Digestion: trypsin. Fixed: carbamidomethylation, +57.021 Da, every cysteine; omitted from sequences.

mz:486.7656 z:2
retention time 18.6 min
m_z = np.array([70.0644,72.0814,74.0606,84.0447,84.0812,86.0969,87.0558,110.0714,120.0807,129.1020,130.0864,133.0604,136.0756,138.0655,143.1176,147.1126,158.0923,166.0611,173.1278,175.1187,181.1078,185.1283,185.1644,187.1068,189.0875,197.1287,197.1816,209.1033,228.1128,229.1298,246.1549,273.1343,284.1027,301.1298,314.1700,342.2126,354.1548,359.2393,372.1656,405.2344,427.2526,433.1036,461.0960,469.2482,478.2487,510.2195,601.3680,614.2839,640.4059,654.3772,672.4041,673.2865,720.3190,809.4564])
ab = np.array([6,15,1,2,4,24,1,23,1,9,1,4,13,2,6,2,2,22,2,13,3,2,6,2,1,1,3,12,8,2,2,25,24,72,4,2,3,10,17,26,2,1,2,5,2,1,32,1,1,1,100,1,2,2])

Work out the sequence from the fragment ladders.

The precursor sits at m/z 486.7656 with charge 2+, so the neutral mass is 971.517 Da.

y ladder from the C-terminus, baseline water + proton = 19.018:
y1 175.1187: +156.1009 = R
y2 246.1549: +71.0362 = A
y3 359.2393: +113.0844 = L/I
y5 601.3680: +242.1287 = a gap that fits E + L/I, or K + N (order open)
y6 672.4041: +71.0361 = A
y7 809.4564: +137.0523 = H
The last y ion falls 163.07 short of MH+, which corresponds to Y

Series: b; read from: N-terminus; start: a proton (1.007):
b2 301.1298: +300.1225 = a gap that fits H + Y, or N + W (order open)
b3 372.1656: +71.0358 = A
b5 614.2839: +242.1183 = a gap that fits E + L/I, or K + N, or N + Q (order open)
Interval from the last b ion to the full peptide (MH+ less H2O): 340.23 = an open gap

Result: YHA[242.1183 Da]LAR, incomplete where a mass is shown. Each L may be isoleucine.

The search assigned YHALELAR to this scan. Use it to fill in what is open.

The gap of 242.1183 is LE, calculated 242.127.
Peptide mass: 971.519 Da (calculated).

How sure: firm
Fragment ions:
y1	175.1187
y2	246.1549
y3	359.2393
y5	601.3680
y6	672.4041
y7	809.4564
y7^2	405.2344
b2	301.1298
b3	372.1656
b5	614.2839
y1-NH3	158.0923
y2-NH3	229.1298
y3-NH3	342.2126
b3-H2O	354.1548
a2	273.1343
precursor-NH3^2	478.2487
internal HA-CO	181.1078
internal AL	185.1283
internal HA	209.1033
internal ALE	314.1700
internal ALEL	427.2526
E-H2O immonium	84.0447
L/I immonium	86.0969
H immonium	110.0714
Y immonium	136.0756